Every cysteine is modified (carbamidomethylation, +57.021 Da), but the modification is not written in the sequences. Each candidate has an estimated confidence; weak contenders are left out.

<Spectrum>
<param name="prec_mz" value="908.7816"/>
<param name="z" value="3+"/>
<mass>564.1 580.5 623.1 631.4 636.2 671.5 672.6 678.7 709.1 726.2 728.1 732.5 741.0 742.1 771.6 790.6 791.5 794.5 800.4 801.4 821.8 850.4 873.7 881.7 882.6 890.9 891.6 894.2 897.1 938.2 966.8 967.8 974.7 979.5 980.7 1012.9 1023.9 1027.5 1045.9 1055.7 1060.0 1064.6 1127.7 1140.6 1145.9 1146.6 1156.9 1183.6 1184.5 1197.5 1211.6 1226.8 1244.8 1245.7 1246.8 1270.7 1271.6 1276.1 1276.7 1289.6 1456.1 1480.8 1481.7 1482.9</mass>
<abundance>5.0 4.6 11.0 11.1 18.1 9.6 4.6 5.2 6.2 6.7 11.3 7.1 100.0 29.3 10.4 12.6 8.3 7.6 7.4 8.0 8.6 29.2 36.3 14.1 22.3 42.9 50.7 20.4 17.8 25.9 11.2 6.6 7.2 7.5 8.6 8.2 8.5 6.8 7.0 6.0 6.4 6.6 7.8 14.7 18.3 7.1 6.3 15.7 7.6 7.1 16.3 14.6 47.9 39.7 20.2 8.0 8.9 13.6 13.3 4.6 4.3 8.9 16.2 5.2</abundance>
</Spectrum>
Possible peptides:
* VGYNPEKIPFVPISGFEGDNM(+15.99)IER: 0.99
Modifications: oxidation on M21 | Elemental formula: C123H186N30O38S | Calculated monoisotopic mass: 2723.3265 Da | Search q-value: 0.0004 | Order not shown by the fragments: V1-F10, G15-F16, D19-I22, E23-R24
Fragment matches: 623.1 is b11^2, 636.2 is y11^2, 671.5 is b12^2, 728.1 is b13^2, 741.0 is y13^2, 771.6 is b14^2 or b7-17, 790.6 is y14^2, 850.4 is y7, 873.7 is b16^2, 938.2 is b17^2, 966.8 is b18^2, 979.5 is y8, 980.7 is b9-18, 1127.7 is b10-18, 1183.6 is y10, 1184.5 is y10 isotope, 1211.6 is b22^2, 1226.8 is b11-18, 1244.8 is b11, 1245.7 is b11 isotope, 1270.7 is y11, 1480.8 is y13

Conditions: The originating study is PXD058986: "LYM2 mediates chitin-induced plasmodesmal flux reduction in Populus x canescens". The sample analysed here came from Populus tremula x Populus alba. Conditions of this sample: strain: INRA 717-1B4; material: leaf; extract: chitin bead affinity pull-down, SDS-PAGE gel slice in-gel tryptic digest. The enzyme used for digestion was trypsin. Instrument = LTQ Orbitrap Velos. Fragment tolerance: 0.5 m/z.